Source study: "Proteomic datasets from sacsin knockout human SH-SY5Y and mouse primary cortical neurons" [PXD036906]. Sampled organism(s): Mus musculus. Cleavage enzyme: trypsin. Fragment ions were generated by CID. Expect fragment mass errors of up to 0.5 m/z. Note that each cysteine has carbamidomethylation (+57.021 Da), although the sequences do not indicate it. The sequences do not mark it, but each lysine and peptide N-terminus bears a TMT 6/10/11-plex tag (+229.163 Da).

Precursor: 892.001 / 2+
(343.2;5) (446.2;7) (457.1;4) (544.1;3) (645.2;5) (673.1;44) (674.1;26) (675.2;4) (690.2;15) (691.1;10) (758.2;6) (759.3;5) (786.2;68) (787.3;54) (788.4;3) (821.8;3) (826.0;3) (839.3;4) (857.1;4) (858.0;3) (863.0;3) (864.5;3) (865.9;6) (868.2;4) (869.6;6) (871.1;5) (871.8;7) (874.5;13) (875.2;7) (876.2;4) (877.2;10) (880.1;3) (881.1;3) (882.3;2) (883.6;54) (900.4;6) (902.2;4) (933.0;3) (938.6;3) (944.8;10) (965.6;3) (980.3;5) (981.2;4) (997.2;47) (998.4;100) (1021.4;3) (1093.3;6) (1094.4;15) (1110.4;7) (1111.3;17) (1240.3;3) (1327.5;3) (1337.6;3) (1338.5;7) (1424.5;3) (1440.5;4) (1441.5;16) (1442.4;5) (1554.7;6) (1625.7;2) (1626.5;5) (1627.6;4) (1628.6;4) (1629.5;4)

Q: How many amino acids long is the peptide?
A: 14 residues.

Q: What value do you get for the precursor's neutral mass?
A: Evaluating 2 × (m/z − 1.00728) gives 1781.987 Da.

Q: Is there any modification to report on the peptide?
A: No.

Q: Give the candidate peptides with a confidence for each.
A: INSEIPPLPFPSSR, firm

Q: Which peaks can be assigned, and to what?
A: b1 343.2 | y4 446.2 | b2 457.1 | b3 544.1 | a4 645.2 | b4 673.1 | y6 690.2 | a5 758.2 | b5 786.2 | y8 900.4 | y9 997.2 | y10 1110.4 | b10 1337.6 | y13 1440.5

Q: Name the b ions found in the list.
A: b1, b2, b3, b4, b5 and b10.

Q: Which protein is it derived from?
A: HECT-type E3 ubiquitin transferase (Herc1, E9PZP8), residues 772 to 785.